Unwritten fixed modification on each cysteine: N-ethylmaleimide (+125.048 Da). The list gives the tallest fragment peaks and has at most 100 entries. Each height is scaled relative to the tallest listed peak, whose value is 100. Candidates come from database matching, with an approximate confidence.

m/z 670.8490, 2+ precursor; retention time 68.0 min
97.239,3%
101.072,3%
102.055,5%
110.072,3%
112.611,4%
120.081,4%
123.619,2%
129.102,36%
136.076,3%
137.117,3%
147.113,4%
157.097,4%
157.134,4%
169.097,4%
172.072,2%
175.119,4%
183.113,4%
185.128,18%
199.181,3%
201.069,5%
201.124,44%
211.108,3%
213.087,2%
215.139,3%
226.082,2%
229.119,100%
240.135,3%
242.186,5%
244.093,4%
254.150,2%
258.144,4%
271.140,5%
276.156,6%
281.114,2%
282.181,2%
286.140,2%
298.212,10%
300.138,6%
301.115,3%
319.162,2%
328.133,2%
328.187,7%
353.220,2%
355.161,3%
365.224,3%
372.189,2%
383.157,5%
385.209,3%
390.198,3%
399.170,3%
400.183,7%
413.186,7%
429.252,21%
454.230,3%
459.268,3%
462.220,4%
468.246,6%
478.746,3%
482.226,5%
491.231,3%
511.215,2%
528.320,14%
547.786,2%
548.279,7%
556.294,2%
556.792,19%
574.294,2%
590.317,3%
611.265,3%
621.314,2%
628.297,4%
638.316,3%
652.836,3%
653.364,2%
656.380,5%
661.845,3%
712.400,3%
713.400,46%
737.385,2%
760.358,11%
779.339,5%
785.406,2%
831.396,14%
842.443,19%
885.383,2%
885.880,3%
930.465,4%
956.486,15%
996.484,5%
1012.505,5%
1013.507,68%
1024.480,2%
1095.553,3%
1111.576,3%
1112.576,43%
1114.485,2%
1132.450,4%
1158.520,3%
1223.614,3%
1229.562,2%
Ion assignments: 101.072 imm. Q; 102.055 imm. E; 129.102 int(VG-CO); 157.097 int(VG); 172.072 int(GN); 185.128 y1; 201.124 a2; 211.108 b2-H2O; 226.082 int(NE-H2O); 229.119 b2; 244.093 int(NE); 271.140 int(VGN); 286.140 int(EVG); 298.212 y2; 301.115 int(GNE); 328.187 b3; 385.209 b4; 400.183 int(EVGN); 429.252 y3; 478.746 y8++; 482.226 b5-NH3; 528.320 y4; 547.786 y10-H2O++; 548.279 y10-NH3++; 556.792 y10++; 611.265 b6-NH3; 621.314 y11++; 628.297 b6; 656.380 y5; 661.845 prec-H2O++; 713.400 y6; 842.443 y7; 956.486 y8; 996.484 y9-NH3; 1013.507 y9; 1095.553 y10-NH3; 1112.576 y10; 1223.614 y11-H2O
First choice: VEVGNEGQVMLR[Label:13C(6)15N(4)], confident, 99%
Theoretical neutral mass: 1339.6794 Da | Matched intensity: 71% | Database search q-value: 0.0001 | Order not shown by the fragments: none

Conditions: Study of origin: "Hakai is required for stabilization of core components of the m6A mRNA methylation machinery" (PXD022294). The sample analysed here came from Drosophila melanogaster. The sample: strain: S2R+; material: cells; silac mix: Hakai knockdown (heavy) vs lacZ control knockdown (light), forward. The proteins were cleaved with trypsin. The mass spectrometer used was Q Exactive Plus, with HCD as the fragmentation method.